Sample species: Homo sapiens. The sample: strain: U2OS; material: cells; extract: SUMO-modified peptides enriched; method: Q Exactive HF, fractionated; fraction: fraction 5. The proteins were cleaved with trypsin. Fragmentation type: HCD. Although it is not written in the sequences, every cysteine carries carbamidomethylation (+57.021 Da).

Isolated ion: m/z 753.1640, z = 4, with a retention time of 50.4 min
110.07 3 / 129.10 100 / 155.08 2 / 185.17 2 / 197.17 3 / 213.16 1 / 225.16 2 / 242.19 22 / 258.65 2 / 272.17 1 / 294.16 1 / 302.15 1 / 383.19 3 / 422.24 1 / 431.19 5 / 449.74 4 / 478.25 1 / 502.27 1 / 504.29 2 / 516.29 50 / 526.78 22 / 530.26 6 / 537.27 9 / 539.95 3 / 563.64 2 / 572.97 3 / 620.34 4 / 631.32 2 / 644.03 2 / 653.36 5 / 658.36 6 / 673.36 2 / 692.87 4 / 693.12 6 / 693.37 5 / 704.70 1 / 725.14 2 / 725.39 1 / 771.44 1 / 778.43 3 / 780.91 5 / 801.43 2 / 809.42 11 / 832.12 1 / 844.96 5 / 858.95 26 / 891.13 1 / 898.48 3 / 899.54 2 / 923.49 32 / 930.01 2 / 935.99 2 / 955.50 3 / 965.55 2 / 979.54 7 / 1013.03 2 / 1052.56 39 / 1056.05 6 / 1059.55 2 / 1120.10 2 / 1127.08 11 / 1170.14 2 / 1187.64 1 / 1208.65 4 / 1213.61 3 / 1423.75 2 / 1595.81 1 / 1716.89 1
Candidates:
  LKPGFEVKPSELEPLHGVPGPGLDPFPR [firm, 99%]
Mods: none | Error: +4.8 ppm | Matched intensity: 59% | Backbone bonds with an ion: 15 of 27 | Protein match: Atrophin-1 (ATN1, P54259) | Organism: Homo sapiens | Order not shown by the fragments: L1-K2, G4-V7, P9-E13, P14-L15, G22-L23, P25-F26, P27-R28
Matched peaks: immonium H at 110.07; PG internal at 155.08; b2-17 at 225.16; b2 at 242.19; y4^2 at 258.65; y2 at 272.17; HGV internal at 294.16; PGF internal at 302.15; PGLD internal at 383.19; PGPGL internal at 422.24; PGFE internal at 431.19; y8^2 at 449.74; y9^2 at 478.25; PLHGV internal at 504.29; y4 at 516.29; y10^2 at 526.78; PGFEV internal at 530.26; PGPGLD internal at 537.27; b17^3 at 620.34; y5 at 631.32; b18^3 at 653.36; PGFEVK internal at 658.36; y13^2 at 673.36; y26^4 at 692.87; y26^4 iso1 at 693.12; y26^4 iso2 at 693.37; b7 at 771.44; y15^2 at 778.43; y7 at 801.43; b24^3 at 832.12; y25^3 at 891.13; y8 at 898.48; b8 at 899.54; y26^3 at 923.49; b17^2 at 930.01; y9 at 955.50; b18^2 at 979.54; y10 at 1052.56; y20^2 at 1056.05; y21^2 at 1120.10; y12 at 1208.65